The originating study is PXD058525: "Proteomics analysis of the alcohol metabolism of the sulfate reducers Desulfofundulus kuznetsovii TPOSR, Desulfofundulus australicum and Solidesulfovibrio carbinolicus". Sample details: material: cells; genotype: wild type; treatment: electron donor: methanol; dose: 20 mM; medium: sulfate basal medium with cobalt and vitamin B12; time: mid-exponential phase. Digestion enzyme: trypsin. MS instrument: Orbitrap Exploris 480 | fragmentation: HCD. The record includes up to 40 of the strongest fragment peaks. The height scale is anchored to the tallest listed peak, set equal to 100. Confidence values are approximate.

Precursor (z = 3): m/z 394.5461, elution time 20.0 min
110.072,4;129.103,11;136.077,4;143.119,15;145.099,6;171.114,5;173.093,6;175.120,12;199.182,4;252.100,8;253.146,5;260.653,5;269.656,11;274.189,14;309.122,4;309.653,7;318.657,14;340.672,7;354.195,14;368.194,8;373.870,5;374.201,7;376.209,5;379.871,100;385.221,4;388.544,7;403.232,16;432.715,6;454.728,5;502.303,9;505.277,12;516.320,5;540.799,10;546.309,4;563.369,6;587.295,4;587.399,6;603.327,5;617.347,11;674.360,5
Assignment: TAILKDVEVR with a calcium ion in place of two protons (+37.947 Da) (unlocalised)
Assignment confidence: highly likely
Protein: Uncharacterized protein (C3Y92_17685, A0A4P6HQB5) | Residues: 124-133 | Neutral mass: 1180.616 Da
Peak assignments: 175.120 y(1), 274.189 y(2), 403.232 y(3), 502.303 y(4), 505.277 y(8)++, 540.799 y(9)++, 173.093 b(2), 340.672 b(6)++, 454.728 b(8)++, 385.221 y(3)-H2O, 145.099 a(2), 388.544 p-H2O+++